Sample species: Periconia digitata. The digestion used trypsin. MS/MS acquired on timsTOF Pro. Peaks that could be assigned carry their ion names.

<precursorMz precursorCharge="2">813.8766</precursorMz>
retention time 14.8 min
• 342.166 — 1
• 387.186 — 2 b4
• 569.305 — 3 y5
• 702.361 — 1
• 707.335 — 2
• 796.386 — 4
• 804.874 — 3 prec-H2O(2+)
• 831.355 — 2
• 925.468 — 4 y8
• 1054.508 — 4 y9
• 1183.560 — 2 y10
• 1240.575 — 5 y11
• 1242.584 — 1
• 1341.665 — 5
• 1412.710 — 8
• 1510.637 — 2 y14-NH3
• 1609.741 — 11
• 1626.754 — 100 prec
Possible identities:
#1 VDATGEEENLGEHVK: fairly high, 90%
Mass error: -9.0 ppm | Share of listed intensity explained: 78% | From protein: Galactose oxidase (PDIGIT_LOCUS13234, A0A9W4UPS5) | Species: Periconia digitata | Specificity: one end was not made by the enzyme | Residues whose order the peaks leave open: V1-T4, E8-L10, G11-K15